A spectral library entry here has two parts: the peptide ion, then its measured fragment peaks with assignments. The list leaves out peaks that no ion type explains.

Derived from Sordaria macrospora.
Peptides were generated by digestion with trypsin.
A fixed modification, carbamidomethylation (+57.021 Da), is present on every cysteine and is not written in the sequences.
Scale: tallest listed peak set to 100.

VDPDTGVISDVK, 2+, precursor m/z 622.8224
86.096,11 <imm(L/I)>
129.102,13 <y1-H2O>
130.086,8 <y1-NH3>
147.113,22 <y1>
185.092,22 <internal DP-CO>
187.107,32 <a2>
213.087,59 <internal DP>
215.102,28 <b2>
228.171,3 <y2-H2O>
246.181,68 <y2>
258.145,5 <internal TGV>
314.134,20 <internal PDT>
316.150,3 <internal ISD>
328.113,5 <internal DPD>
361.207,4 <y3>
371.156,6 <internal PDTG>
373.172,3 <internal DTGV>
415.220,3 <internal VISD>
448.239,28 <y4>
458.244,2 <y9-H2O^2+>
470.224,20 <internal PDTGV>
506.768,40 <y10-H2O^2+>
515.774,100 <y10^2+>
561.323,48 <y5>
573.287,10 <y11^2+>
583.307,10 <internal PDTGVI>
585.248,5 <b6>
660.393,12 <y6>
684.321,2 <b7>
717.413,63 <y7>
800.444,4 <y8-H2O>
818.461,96 <y8>
866.419,3 <b9-H2O>
915.473,10 <y9-H2O>
933.485,80 <y9>
1030.541,68 <y10>
1145.571,9 <y11>
Posterior probability: 99%

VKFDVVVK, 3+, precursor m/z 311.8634
84.081,75 <imm(K-NH3)>
101.107,4 <imm(K)>
120.081,23 <imm(F)>
129.102,100 <y1-H2O>
130.086,39 <y1-NH3>
147.112,88 <y1>
171.149,26 <internal VV-CO>
199.144,10 <internal VV>
211.144,2 <b2-NH3>
228.170,20 <b2>
235.109,2 <internal FD-CO>
245.636,8 <b4^2+>
246.181,55 <y2>
263.103,13 <internal FD>
314.170,3 <internal DVV>
345.200,2 <y6-NH3^2+>
345.248,26 <y3>
362.170,8 <internal FDV>
375.241,2 <b3>
391.196,11 <internal KFD>
461.240,2 <internal FDVV>
462.268,12 <a4>
472.256,3 <b4-H2O>
490.264,33 <b4>
559.347,4 <y5>
561.341,4 <a5>
589.334,10 <b5>
706.407,10 <y6>
Posterior probability: 99%